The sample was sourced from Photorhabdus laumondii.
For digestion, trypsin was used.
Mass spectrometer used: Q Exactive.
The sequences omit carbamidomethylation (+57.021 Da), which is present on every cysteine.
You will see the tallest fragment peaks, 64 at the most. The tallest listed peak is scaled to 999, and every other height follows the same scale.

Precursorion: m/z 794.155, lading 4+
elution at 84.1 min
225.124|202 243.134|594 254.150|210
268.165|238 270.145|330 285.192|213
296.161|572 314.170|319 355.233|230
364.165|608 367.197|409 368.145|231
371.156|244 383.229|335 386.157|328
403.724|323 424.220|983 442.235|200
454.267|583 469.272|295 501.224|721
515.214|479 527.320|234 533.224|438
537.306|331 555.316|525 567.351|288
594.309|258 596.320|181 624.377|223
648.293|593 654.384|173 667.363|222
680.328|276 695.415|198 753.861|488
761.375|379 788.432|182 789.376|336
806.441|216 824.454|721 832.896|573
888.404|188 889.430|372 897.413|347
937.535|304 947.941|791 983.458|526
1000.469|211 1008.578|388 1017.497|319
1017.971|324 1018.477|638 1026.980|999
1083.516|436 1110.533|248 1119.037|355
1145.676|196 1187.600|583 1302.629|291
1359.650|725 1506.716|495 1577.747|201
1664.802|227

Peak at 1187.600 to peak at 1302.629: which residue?
The residue mass of aspartate (D) is 115.027, which matches the gap of 115.029.

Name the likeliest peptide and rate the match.
ELAAGLPTAIAISATESAFGDGLQQLFHCGK 0.99

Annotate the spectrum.
y3 364.165, y4 501.224, y5 648.293, y6 761.375, y7 889.430, y8 1017.497, y10 1187.600, y10 2+ 594.309, y11 1302.629, y12 1359.650, y12 2+ 680.328, y13 1506.716, y13 2+ 753.861, y14 1577.747, y14 2+ 789.376, y15 1664.802, y15 2+ 832.896, y16 2+ 897.413, y17 2+ 947.941, y18 2+ 983.458, y19 2+ 1026.980, y20 2+ 1083.516, y21 2+ 1119.037, b2 243.134, b3 314.170, b5 442.235, b6 555.316, b9 824.454, b10 937.535, b11 1008.578, y8-NH3 1000.469, y16-H2O 2+ 888.404, y19-H2O 2+ 1017.971, y21-NH3 2+ 1110.533, b2-H2O 225.124, b3-H2O 296.161, b4-H2O 367.197, b5-H2O 424.220, b6-H2O 537.306, b9-H2O 806.441, a6 527.320, internal-GLP 268.165, internal-PTA 270.145, internal-LPTA 383.229, internal-PTAIA 454.267, internal-PTAIAI 567.351, y19-H2O 2+ isotope 1018.477